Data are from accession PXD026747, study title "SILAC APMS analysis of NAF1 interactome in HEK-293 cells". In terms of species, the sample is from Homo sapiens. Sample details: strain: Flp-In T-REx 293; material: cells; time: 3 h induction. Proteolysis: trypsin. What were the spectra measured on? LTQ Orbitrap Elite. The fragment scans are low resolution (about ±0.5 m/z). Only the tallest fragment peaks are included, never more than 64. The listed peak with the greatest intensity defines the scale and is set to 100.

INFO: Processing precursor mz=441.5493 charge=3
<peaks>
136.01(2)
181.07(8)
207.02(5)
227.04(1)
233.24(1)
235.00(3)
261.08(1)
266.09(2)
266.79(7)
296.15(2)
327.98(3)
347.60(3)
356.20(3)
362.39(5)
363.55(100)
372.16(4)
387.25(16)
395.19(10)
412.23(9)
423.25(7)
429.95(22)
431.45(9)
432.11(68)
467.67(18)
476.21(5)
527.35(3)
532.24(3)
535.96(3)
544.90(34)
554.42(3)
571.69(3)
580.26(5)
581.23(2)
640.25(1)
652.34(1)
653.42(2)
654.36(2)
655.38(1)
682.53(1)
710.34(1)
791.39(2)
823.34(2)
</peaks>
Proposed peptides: {"YAHQSGFHVDR(+6)": 0.99}
Mods: a heavy SILAC label on R11; Chemical formula: C52[13C]6H81N19O17; Precursor mass error: +0.1 ppm; Explained intensity: 61%; Bond coverage: 8 of 10; Organism: Homo sapiens; Observed mass: 1321.626 Da
Fragment ions: 363.55: y9³⁺, 544.90: y9²⁺, 467.67: y8-NH3²⁺ or y8-H2O²⁺, 387.25: b7-H2O²⁺ or y10³⁺, 395.19: y3, 412.23: y7²⁺, 181.07: y1, 266.79: y4²⁺, 580.26: y10²⁺, 207.02: a2, 476.21: y8²⁺, 372.16: b3, 532.24: y4, 235.00: b2, 296.15: y2, 791.39: b7, 823.34: y7